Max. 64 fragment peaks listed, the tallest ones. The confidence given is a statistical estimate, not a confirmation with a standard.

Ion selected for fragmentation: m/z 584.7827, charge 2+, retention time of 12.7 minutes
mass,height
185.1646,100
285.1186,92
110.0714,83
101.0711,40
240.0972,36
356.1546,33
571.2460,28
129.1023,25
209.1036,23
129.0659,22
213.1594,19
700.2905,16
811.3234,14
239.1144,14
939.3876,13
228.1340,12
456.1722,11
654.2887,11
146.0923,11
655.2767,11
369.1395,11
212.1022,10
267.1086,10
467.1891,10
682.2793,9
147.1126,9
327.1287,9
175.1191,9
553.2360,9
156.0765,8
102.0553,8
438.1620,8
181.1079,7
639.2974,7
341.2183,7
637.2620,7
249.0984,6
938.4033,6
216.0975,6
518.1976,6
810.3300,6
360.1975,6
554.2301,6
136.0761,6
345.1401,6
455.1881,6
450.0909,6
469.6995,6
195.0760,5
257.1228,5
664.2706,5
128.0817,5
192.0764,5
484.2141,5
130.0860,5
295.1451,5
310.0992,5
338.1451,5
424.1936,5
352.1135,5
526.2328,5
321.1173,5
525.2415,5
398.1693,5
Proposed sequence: LVQQESQAHE, very high
Precursor mass error: -1.0 ppm; Cleavages seen: 7 of 9; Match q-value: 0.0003
Identified fragments:
285.1186 → y2
356.1546 → y3
484.2141 → y4
571.2460 → y5
700.2905 → y6
213.1594 → b2
341.2183 → b3
267.1086 → y2-H2O
338.1451 → y3-H2O
467.1891 → y4-NH3
553.2360 → y5-H2O
682.2793 → y6-H2O
810.3300 → y7-H2O
811.3234 → y7-NH3
938.4033 → y8-H2O
469.6995 → y8-H2O++
185.1646 → a2
181.1079 → int AH-CO
209.1036 → int AH
216.0975 → int SQ
228.1340 → int VQ
257.1228 → int QQ
327.1287 → int QES-H2O
345.1401 → int QES
424.1936 → int SQAH
101.0711 → immonium Q
102.0553 → immonium E
110.0714 → immonium H

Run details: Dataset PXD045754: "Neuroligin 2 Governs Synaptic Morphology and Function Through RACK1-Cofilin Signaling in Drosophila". The sample was prepared from Drosophila melanogaster. Experimental condition: extract: affinity pull-down. Proteins were cut into peptides with trypsin. Recorded with HCD fragmentation (instrument: Q Exactive).